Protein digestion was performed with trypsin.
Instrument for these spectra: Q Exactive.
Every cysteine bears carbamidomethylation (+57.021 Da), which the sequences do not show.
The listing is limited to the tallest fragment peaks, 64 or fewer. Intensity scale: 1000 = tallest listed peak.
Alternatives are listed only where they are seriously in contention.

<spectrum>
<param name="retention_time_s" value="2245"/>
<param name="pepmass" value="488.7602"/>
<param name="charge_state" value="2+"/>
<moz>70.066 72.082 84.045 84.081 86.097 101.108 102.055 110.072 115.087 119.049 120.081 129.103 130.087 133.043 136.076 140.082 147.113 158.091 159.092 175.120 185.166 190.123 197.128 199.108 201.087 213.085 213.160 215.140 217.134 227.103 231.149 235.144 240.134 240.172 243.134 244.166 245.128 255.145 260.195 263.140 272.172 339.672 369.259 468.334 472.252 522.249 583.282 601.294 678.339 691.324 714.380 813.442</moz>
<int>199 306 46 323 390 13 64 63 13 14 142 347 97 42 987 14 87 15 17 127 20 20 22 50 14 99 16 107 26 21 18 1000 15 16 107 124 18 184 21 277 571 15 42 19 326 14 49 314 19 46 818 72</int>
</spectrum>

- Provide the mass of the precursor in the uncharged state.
  975.506 Da, found by subtracting 1.00728 from the m/z and multiplying the difference by 2.

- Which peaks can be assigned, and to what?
  y1 (175.120) | y2 (272.172) | y4 (472.252) | y5 (601.294) | y6 (714.380) | y7 (813.442) | b2 (263.140) | y1-NH3 (158.091) | y2-NH3 (255.145) | y5-H2O (583.282) | b2-H2O (245.128) | a2 (235.144) | internal VL-CO (185.166) | internal EP-CO (199.108) | internal EA (201.087) | internal VL (213.160) | internal LE-CO (215.140) | internal EP (227.103) | internal LE (243.134) | Imm-P (70.066) | Imm-V (72.082) | Imm-E-H2O (84.045) | Imm-L/I (86.097) | Imm-E (102.055) | Imm-Y (136.076)

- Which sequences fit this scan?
  YVLEAEPR (0.99)

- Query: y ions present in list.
  y1, y2, y4, y5, y6 and y7.

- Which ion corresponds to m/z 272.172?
  You are looking at y2 at m/z 272.172, which corresponds to the last 2 residues (PR), charge 1+.

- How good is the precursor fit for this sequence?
  m/z (calc) = 488.7585; error = +3.4 ppm.